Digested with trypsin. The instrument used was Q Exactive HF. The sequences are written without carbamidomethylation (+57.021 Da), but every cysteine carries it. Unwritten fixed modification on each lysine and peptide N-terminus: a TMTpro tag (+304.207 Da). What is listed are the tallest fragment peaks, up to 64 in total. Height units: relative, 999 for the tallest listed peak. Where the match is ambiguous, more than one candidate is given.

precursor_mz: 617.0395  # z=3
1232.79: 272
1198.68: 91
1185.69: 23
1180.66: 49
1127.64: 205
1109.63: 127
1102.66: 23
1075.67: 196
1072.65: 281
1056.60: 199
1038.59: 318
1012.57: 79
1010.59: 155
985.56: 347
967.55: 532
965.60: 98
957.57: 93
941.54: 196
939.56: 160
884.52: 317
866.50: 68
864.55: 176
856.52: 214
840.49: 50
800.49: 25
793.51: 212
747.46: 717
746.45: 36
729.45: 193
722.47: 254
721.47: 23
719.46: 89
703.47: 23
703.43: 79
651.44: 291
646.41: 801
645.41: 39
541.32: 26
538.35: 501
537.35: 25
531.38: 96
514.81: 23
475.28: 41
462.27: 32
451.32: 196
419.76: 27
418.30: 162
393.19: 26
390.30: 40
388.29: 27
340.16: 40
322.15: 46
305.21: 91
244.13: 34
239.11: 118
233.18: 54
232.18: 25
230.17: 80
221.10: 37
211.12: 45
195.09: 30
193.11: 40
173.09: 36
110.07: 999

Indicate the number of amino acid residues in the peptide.
It has 12 residues.

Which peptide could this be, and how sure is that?
LLDTHTAAALSK, 0.99

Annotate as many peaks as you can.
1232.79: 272 ?
1198.68: 91 b9
1185.69: 23 y9-H2O
1180.66: 49 b9-H2O
1127.64: 205 b8
1109.63: 127 b8-H2O
1102.66: 23 y8
1075.67: 196 ?
1072.65: 281 ?
1056.60: 199 b7
1038.59: 318 b7-H2O
1012.57: 79 ?
1010.59: 155 ?
985.56: 347 b6
967.55: 532 b6-H2O
965.60: 98 y7
957.57: 93 a6
941.54: 196 ?
939.56: 160 ?
884.52: 317 b5
866.50: 68 b5-H2O
864.55: 176 y6
856.52: 214 a5
840.49: 50 ?
800.49: 25 ?
793.51: 212 y5
747.46: 717 b4
746.45: 36 ?
729.45: 193 b4-H2O
722.47: 254 y4
721.47: 23 ?
719.46: 89 a4
703.47: 23 ?
703.43: 79 ?
651.44: 291 y3
646.41: 801 b3
645.41: 39 ?
541.32: 26 ?
538.35: 501 y2
537.35: 25 ?
531.38: 96 b2
514.81: 23 ?
475.28: 41 ?
462.27: 32 ?
451.32: 196 y1
419.76: 27 ?
418.30: 162 b1
393.19: 26 ?
390.30: 40 a1
388.29: 27 ?
340.16: 40 int(THT)
322.15: 46 int(THT-H2O)
305.21: 91 cleaved tag
244.13: 34 int(TAA)
239.11: 118 int(TH)
233.18: 54 ?
232.18: 25 ?
230.17: 80 ?
221.10: 37 int(TH-H2O)
211.12: 45 int(TH-CO)
195.09: 30 ?
193.11: 40 ?
173.09: 36 int(TA)
110.07: 999 imm. H

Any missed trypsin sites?
No missed sites.

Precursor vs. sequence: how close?
The computed m/z is 617.0395; the error is therefore 0.0 ppm.

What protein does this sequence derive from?
NADH:ubiquinone oxidoreductase subunit V3 (Ndufv3, G3V644), residues 68 to 79.